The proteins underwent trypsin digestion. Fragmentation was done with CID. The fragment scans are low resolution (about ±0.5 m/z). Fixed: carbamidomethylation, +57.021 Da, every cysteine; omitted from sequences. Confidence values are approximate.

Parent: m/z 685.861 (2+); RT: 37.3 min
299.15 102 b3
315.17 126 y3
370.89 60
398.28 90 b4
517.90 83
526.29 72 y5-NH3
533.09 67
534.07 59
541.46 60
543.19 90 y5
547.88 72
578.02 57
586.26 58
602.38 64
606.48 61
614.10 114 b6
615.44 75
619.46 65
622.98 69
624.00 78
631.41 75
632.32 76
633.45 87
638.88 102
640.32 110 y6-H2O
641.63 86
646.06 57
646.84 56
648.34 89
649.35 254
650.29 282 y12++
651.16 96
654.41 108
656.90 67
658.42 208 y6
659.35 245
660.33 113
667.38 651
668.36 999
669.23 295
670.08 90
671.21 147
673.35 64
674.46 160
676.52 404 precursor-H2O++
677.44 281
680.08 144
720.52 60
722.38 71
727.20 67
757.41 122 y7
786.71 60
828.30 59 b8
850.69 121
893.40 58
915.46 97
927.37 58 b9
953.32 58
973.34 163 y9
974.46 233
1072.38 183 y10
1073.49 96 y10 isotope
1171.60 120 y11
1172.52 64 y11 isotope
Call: AQVVSEVDVEAPK
Est. probability: 99%
Other candidates: none close
Modified residues: none
Molecular formula: C59H99N15O22
Backbone bonds with an ion: 9 of 12
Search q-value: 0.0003
Residues whose order the peaks leave open: S5-E6, A11-K13